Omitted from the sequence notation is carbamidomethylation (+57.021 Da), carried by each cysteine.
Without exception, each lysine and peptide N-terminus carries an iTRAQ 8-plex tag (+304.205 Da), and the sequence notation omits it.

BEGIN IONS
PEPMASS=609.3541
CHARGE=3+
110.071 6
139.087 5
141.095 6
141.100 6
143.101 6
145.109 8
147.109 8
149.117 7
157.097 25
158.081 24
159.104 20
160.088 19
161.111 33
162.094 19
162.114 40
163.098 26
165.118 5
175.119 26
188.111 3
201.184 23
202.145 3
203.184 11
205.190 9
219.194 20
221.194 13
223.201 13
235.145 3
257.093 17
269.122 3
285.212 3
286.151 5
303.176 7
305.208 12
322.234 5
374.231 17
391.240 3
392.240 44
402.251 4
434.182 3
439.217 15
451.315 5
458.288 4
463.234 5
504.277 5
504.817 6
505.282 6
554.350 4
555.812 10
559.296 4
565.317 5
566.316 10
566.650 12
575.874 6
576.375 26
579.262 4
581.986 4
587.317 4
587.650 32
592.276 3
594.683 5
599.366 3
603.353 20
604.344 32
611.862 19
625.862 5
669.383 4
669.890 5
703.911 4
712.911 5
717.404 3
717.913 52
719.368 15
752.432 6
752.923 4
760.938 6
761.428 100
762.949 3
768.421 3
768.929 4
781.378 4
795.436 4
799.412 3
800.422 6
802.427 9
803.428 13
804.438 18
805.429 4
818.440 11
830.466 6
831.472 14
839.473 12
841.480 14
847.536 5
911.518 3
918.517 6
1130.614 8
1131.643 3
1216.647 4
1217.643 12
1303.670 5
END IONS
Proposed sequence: SPSKVDTTVQR
Confidence in the match: confident, 99%
Modifications: only the fixed ones
Formula: C64[13C]14H136N22[15N]2O25
Calculated mass: 1825.0519 Da
Error: -6.2 ppm
Bond coverage: 9 of 10
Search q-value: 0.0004
Source protein: phosphogluconate dehydrogenase (NADP(+)-dependent, decarboxylating) (PTTT1_LOCUS53780, A0A8J9T7Q1)
Position in protein: 13-23
Measured neutral mass: 1825.040 Da
Stretches of unproven order: none
Fragment matches: 175.119 is y1; 286.151 is y2-NH3; 303.176 is y2; 392.240 is b1; 402.251 is y3; 504.817 is b4²⁺; 554.350 is b5²⁺; 587.317 is y5-NH3; 603.353 is parent-H2O³⁺; 604.344 is y5; 611.862 is b6²⁺; 625.862 is y8²⁺; 669.383 is y9²⁺; 669.890 is y9²⁺+i; 703.911 is b8-H2O²⁺; 712.911 is b8²⁺; 717.913 is y10²⁺; 719.368 is y6; 800.422 is y7-H2O; 818.440 is y7

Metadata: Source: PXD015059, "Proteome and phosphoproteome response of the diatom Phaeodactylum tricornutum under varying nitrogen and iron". The material is from Phaeodactylum tricornutum. Protease for the digest: trypsin. The instrument was LTQ Orbitrap Velos.